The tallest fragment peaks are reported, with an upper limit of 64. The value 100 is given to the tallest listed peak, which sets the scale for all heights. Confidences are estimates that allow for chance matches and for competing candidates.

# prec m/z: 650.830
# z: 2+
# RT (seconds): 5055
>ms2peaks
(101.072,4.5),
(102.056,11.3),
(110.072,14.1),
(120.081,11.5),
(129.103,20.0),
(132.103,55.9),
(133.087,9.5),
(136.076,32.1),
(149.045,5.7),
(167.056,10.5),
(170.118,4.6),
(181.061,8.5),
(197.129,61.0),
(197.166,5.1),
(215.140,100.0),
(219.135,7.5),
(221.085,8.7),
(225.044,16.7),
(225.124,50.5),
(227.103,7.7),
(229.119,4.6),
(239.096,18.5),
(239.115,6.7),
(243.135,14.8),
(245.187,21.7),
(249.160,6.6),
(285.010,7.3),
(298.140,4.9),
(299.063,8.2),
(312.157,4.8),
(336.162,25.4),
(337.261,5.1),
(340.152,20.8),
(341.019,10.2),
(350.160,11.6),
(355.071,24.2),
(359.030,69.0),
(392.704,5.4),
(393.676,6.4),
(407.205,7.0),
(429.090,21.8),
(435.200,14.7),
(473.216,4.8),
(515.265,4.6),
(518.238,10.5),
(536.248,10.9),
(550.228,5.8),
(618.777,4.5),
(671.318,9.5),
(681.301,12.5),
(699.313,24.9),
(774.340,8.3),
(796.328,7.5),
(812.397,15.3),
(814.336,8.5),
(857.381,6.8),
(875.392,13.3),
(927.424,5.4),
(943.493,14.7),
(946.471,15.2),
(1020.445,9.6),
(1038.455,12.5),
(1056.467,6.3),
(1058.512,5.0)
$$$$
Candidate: ELDPEAHTYIL - probable, 90%
Mods: none
Molecular formula: C59H89N13O20
Theoretical neutral mass: 1299.6347 Da
Bonds covered: 4 of 10
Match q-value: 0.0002
Source protein: Melanoma-associated antigen E1 (MAGEE1, Q9HCI5)
Protein positions: 550-560
Species: Homo sapiens
Observed mass: 1299.645 Da
Order taken from the database: E1-L2, P4-Y9
Explained peaks: [(102.056, "a1"), (110.072, "immonium H"), (132.103, "y1"), (136.076, "immonium Y"), (215.140, "a2"), (225.124, "b2-18"), (243.135, "b2"), (245.187, "y2"), (298.140, "int(PEA)"), (340.152, "b3-18"), (435.200, "int(PEAH)"), (473.216, "int(AHTY)"), (515.265, "int(HTYI)"), (536.248, "int(PEAHT)"), (699.313, "int(PEAHTY)"), (774.340, "b7-18"), (875.392, "b8-18"), (943.493, "y8"), (1038.455, "b9-18"), (1056.467, "b9"), (1058.512, "y9")]

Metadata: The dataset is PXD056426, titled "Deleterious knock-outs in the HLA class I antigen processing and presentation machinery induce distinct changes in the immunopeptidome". The biological material was derived from Homo sapiens. Sample details: strain: HAP1; material: cultured cells; extract: HLA class I immunopeptides (W6/32 immunoprecipitation). No enzymatic digestion preceded the measurement of these peptides. For these measurements the instrument was Q Exactive HF and fragmentation was done by HCD.